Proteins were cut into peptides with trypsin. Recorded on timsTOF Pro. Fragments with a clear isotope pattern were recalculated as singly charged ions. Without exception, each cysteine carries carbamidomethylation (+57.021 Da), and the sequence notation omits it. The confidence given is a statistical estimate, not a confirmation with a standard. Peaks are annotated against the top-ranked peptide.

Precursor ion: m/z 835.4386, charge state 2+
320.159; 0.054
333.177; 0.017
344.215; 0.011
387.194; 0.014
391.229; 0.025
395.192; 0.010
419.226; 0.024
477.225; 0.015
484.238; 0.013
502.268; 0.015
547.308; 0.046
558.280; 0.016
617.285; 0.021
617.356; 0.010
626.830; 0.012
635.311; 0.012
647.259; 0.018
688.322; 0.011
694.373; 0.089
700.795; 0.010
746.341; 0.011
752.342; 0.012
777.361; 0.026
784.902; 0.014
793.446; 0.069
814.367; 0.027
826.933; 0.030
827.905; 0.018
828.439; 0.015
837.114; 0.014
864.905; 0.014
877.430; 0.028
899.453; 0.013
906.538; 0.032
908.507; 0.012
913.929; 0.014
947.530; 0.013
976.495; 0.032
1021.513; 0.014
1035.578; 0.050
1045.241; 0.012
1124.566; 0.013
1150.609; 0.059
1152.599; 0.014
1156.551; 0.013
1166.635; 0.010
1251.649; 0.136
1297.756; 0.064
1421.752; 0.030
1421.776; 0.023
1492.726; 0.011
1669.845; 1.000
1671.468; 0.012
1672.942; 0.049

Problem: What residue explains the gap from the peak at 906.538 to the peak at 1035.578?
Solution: Gap 129.040: glutamate (E), residue mass 129.043.

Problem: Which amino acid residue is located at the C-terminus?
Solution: K, that is, lysine.

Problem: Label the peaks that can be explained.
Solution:
| m/z | ion |
|---|---|
| 333.177 | y3 |
| 547.308 | y4 |
| 694.373 | y5 |
| 793.446 | y6 |
| 906.538 | y7 |
| 1035.578 | y8 |
| 1150.609 | y9 |
| 1251.649 | y10 |
| 1421.752 | y12 |
| 784.902 | y13^2+ |
| 320.159 | b3 |
| 419.226 | b4 |
| 635.311 | b6 |
| 877.430 | b8 |
| 976.495 | b9 |
| 502.268 | b5-18 |
| 617.285 | b6-18 |
| 746.341 | b7-18 |
| 826.933 | precursor-17^2+ |

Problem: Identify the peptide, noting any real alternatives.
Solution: TFAVTDELVFK(hib)DAK
How sure: 90%